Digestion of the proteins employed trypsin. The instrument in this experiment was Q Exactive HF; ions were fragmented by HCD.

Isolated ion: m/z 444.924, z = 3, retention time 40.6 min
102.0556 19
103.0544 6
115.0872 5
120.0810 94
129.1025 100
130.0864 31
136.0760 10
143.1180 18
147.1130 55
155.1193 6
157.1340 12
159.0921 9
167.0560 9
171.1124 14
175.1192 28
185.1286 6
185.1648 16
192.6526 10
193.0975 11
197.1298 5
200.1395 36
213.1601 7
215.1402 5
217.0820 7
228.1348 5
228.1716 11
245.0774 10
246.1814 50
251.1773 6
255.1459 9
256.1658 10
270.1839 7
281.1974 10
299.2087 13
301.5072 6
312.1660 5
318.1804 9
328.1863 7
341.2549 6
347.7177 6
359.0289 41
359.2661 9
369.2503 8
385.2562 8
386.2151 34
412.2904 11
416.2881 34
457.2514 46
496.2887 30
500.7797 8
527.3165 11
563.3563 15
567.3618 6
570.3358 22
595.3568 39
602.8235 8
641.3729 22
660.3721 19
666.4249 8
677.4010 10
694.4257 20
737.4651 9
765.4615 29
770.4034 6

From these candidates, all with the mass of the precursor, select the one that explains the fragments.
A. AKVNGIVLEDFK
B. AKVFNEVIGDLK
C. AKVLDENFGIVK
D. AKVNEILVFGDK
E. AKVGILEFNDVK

(C)
Matched b and y ions: 3 for A, 3 for B, 11 for C, 4 for D and 4 for E.

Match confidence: near certain
Ion assignments:
102.0556: imm E
120.0810: imm F
129.1025: y1-H2O
130.0864: y1-NH3
147.1130: y1
200.1395: b2
228.1716: y2-H2O
246.1814: y2
270.1839: int GIV
281.1974: b3-H2O
299.2087: b3
318.1804: int FGI
328.1863: int VLD
341.2549: y3-H2O
359.2661: y3
412.2904: b4
416.2881: y4
527.3165: b5
563.3563: y5
660.3721: y6-NH3
677.4010: y6
770.4034: b7